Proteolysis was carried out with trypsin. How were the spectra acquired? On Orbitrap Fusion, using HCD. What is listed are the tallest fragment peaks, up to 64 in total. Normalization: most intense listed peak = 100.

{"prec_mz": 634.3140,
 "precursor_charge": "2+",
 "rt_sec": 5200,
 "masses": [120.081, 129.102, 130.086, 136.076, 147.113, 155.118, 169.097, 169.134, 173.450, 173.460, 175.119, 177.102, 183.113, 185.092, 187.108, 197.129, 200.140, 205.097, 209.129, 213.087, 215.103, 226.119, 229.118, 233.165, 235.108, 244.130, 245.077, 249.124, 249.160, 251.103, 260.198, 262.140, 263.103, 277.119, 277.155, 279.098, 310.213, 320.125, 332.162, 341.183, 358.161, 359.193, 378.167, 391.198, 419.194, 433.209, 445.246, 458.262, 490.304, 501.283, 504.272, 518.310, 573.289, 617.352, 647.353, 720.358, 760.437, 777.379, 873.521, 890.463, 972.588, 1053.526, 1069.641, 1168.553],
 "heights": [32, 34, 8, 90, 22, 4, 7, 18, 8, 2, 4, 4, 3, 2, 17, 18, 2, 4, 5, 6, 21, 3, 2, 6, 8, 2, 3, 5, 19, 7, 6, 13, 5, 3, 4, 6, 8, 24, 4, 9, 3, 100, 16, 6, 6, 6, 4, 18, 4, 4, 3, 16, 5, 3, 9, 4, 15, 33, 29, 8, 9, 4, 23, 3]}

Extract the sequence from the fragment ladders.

A precursor at m/z 634.3140 with charge 2+ means a neutral mass of 1266.613 Da.

y ions, from the C-terminus, starting at water plus a proton (19.018):
y1 147.113: +128.095 = K
y2 262.140: +115.027 = D
y3 359.193: +97.053 = P
y4 458.262: +99.069 = V
y5 573.289: +115.027 = D
y6 720.358: +147.069 = F
y7 777.379: +57.021 = G
y8 890.463: +113.084 = L/I
y9 1053.526: +163.063 = Y
y10 1168.553: +115.027 = D
Spacing between the final y ion and MH+: 99.07 = V

b series, N-terminal residue first, counted from a proton (1.007):
b2 215.103: +214.096 = tentatively D + V, order unknown
b3 378.167: +163.064 = Y

Peptide: VDYIGFDVPDK | calculated mass: 1266.613 Da. Telling L from I takes more than these masses.

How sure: firm, 99%
Annotated peaks:
147.113 y1 +K
262.140 y2 +D
359.193 y3 +P
458.262 y4 +V
573.289 y5 +D
720.358 y6 +F
777.379 y7 +G
890.463 y8 +I
1053.526 y9 +Y
1168.553 y10 +D
215.103 b2 +VD
378.167 b3 +Y
129.102 y1-H2O
130.086 y1-NH3
244.130 y2-H2O
341.183 y3-H2O
187.108 a2
169.134 int(VP-CO)
177.102 int(GF-CO)
185.092 int(PD-CO)
197.129 int(VP)
205.097 int(GF)
213.087 int(PD)
235.108 int(FD-CO)
249.160 int(YI-CO)
251.103 int(DY-CO)
263.103 int(FD)
277.155 int(YI)
279.098 int(DY)
320.125 int(GFD)
419.194 int(GFDV)
433.209 int(IGFD)
120.081 imm(F)
136.076 imm(Y)